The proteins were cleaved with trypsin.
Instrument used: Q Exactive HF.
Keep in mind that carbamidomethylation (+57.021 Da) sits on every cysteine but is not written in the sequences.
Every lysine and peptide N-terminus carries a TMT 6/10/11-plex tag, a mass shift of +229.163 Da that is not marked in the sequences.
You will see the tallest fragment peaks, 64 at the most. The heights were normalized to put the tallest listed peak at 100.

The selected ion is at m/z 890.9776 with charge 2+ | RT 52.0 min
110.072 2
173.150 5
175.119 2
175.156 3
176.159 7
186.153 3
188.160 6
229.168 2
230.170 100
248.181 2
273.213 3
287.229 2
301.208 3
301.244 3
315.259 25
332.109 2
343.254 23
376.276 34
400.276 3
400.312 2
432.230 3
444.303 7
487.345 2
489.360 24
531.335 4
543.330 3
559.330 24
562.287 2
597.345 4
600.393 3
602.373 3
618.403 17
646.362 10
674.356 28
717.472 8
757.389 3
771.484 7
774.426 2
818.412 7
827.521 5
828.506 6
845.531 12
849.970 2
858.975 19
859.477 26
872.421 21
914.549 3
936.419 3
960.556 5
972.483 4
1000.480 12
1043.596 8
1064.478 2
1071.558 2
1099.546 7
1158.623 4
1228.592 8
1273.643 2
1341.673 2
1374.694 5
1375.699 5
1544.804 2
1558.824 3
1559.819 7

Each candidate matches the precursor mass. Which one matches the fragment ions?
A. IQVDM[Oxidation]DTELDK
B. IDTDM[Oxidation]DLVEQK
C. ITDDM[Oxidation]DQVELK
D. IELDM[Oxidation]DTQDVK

C
The b and y ion matches total 2 for A, 7 for B, 12 for C and 2 for D.

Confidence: 0.99
Fragment annotation:
| m/z | ion |
|---|---|
| 376.276 | y1 |
| 489.360 | y2 |
| 618.403 | y3 |
| 717.472 | y4 |
| 845.531 | y5 |
| 960.556 | y6 |
| 343.254 | b1 |
| 444.303 | b2 |
| 559.330 | b3 |
| 674.356 | b4 |
| 936.419 | b6 |
| 1064.478 | b7 |
| 600.393 | y3-H2O |
| 827.521 | y5-H2O |
| 828.506 | y5-NH3 |
| 1043.596 | y7-CH4SO |
| 1158.623 | y8-CH4SO |
| 1273.643 | y9-CH4SO |
| 1374.694 | y10-CH4SO |
| 757.389 | b5-CH4SO |
| 872.421 | b6-CH4SO |
| 1000.480 | b7-CH4SO |
| 1099.546 | b8-CH4SO |
| 1228.592 | b9-CH4SO |
| 1341.673 | b10-CH4SO |
| 315.259 | a1 |
| 531.335 | a3 |
| 646.362 | a4 |
| 858.975 | prec-CH4SO++ |
| 332.109 | int. TDD |
| 230.170 | tag ion |
| 859.477 | prec-CH4SO++ isotope |
| 1375.699 | y10-CH4SO isotope |